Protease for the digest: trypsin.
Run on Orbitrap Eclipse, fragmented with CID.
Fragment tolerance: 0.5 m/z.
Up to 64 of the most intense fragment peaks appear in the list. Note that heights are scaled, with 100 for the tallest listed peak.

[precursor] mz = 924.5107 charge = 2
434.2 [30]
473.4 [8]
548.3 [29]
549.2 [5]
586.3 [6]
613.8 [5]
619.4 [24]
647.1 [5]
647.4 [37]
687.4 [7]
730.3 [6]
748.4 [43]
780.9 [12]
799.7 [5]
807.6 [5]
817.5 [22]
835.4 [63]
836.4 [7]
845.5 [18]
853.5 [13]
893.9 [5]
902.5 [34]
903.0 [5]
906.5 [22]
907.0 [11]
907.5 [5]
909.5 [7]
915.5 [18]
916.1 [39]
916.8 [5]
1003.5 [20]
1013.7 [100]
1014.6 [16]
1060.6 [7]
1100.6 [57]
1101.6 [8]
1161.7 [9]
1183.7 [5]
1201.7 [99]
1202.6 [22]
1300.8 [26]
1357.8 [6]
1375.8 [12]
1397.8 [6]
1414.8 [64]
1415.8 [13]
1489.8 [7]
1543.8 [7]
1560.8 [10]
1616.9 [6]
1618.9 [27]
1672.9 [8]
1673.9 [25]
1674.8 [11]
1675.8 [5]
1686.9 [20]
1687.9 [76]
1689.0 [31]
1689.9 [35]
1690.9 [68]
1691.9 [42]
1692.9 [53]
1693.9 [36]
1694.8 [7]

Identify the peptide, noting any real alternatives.
#1 [+304.2071]-ENVTSPAGTTINAIR, near certain, 99%

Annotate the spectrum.
1013.7 (y10) | 1201.7 (y12) | 1414.8 (y14) | 835.4 (b5) | 1100.6 (y11) | 748.4 (b4) | 647.4 (b3) | 434.2 (b1) | 548.3 (b2) | 1300.8 (y13) | 1673.9 (b14) | 619.4 (a3) | 1202.6 (y12+i) | 817.5 (b5-18) | 1003.5 (b7) | 845.5 (y8) | 1014.6 (y10+i) | 1415.8 (y14+i) | 1375.8 (b11) | 1674.8 (b14+i) | 1560.8 (b13) | 1161.7 (b9) | 1101.6 (y11+i) | 473.4 (y4) | 1489.8 (b12) | 1060.6 (b8) | 687.4 (y6) | 1543.8 (b13-17) | 836.4 (b5+i) | 730.3 (b4-18) | 586.3 (y5) | 1357.8 (b11-18) | 1397.8 (y14-17) | 549.2 (b2+i) | 1183.7 (y12-18) | 807.6 (a5)